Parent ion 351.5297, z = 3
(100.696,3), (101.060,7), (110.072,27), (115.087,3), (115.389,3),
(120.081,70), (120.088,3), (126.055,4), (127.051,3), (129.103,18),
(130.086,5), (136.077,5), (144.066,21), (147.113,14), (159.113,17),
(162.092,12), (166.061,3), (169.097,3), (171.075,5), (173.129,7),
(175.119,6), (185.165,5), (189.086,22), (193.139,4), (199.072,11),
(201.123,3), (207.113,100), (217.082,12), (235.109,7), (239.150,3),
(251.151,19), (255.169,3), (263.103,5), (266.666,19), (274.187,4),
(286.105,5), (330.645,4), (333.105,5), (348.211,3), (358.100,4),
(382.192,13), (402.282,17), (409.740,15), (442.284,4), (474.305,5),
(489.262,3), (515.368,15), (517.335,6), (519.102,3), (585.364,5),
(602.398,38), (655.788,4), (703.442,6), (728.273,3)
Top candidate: SFDTSLVRK (prob. 99%)
Modifications: none
Elemental formula: C46H77N13O15
Calculated mass: 1051.5662 Da
Share of listed intensity explained: 61%
Bond coverage: 6 of 8
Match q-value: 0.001
Source protein: Renin receptor (ATP6AP2, F7BK83)
Protein positions: 268-276
Organism: Macaca mulatta
Observed mass: 1051.567 Da
Marked peaks: a2 (207.11) | immonium F (120.08) | y5 (602.40) | internal TS (189.09) | y1-H2O (129.10) | y3 (402.28) | y7^2 (409.74) | y4 (515.37) | y1 (147.11) | internal DT (217.08) | internal DT-H2O (199.07) | internal SL-CO (173.13) | b2 (235.11) | y6 (703.44) | internal TS-H2O (171.08) | y1-NH3 (130.09) | y5-NH3 (585.36) | internal FD (263.10) | internal SL (201.12)

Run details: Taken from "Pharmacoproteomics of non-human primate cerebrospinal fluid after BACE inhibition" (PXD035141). The biological source of the sample is Macaca mulatta. Sample conditions: material: cerebrospinal fluid. Proteins were subjected to digestion with trypsin. Peptides were fragmented with HCD and the spectra were recorded on Q Exactive.